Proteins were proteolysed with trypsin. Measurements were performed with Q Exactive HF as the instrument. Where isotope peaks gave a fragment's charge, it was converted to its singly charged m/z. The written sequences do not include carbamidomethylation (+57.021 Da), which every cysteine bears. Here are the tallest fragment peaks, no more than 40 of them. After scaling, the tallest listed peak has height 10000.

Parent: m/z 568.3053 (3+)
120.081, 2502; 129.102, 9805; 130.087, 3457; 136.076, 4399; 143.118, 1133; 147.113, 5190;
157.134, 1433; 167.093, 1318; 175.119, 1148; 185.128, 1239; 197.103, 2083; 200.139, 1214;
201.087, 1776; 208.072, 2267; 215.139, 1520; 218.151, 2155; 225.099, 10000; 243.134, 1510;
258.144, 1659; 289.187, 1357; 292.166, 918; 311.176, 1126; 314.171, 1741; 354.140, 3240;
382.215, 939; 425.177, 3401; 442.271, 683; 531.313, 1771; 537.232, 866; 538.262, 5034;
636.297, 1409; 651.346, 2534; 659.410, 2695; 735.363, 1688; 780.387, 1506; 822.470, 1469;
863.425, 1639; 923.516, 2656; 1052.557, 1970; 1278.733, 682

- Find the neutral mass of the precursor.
  Neutral mass: 1701.894 Da; formula: (m/z − 1.00728) × 3.

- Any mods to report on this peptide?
  Negative.

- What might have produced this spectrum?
  SHEALLETYKELAAK [near certain]

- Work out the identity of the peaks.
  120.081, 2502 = ?; 129.102, 9805 = y1-18; 130.087, 3457 = y1-17; 136.076, 4399 = Y immonium; 143.118, 1133 = ?; 147.113, 5190 = y1;
157.134, 1433 = internal AL-28; 167.093, 1318 = ?; 175.119, 1148 = ?; 185.128, 1239 = internal AL; 197.103, 2083 = a2; 200.139, 1214 = y2-18;
201.087, 1776 = internal EA; 208.072, 2267 = ?; 215.139, 1520 = internal LE-28; 218.151, 2155 = y2; 225.099, 10000 = b2; 243.134, 1510 = internal LE;
258.144, 1659 = internal KE; 289.187, 1357 = y3; 292.166, 918 = internal YK; 311.176, 1126 = ?; 314.171, 1741 = internal EAL; 354.140, 3240 = b3;
382.215, 939 = ?; 425.177, 3401 = b4; 442.271, 683 = ?; 531.313, 1771 = y5; 537.232, 866 = ?; 538.262, 5034 = b5;
636.297, 1409 = ?; 651.346, 2534 = b6; 659.410, 2695 = y6; 735.363, 1688 = ?; 780.387, 1506 = b7; 822.470, 1469 = y7;
863.425, 1639 = b8-18; 923.516, 2656 = y8; 1052.557, 1970 = y9; 1278.733, 682 = y11